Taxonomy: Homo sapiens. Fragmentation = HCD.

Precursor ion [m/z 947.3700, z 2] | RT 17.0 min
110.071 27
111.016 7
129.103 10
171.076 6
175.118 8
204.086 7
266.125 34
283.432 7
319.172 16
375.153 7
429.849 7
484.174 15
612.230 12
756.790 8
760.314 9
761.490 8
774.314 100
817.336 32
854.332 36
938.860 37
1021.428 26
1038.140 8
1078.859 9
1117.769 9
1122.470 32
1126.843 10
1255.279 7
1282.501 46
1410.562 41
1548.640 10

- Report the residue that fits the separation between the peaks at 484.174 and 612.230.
  A residue mass of 128.059, that of glutamine (Q), matches the observed gap of 128.056.

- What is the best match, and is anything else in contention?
  WC[Carbamidomethyl]HQC[Carbamidomethyl]TGFGGC[Carbamidomethyl]SHGSR (almost certain)

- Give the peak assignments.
  110.071 immonium H, 175.118 y1, 266.125 int(HQ), 319.172 y3, 484.174 b3, 612.230 b4, 760.314 y7, 774.314 y14++, 817.336 y8, 854.332 y15++, 938.860 parent-NH3++, 1021.428 y10, 1122.470 y11, 1282.501 y12, 1410.562 y13

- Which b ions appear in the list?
  b3 and b4.

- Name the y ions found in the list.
  y1, y3, y7, y8, y10, y11, y12, y13, y14 and y15.

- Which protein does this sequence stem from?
  Secreted Ly-6/uPAR domain-containing protein 2 (SLURP2, P0DP57), residues 24 to 39.

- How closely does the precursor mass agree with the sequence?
  Taking 947.3699 as the calculated m/z, the error equals +0.1 ppm.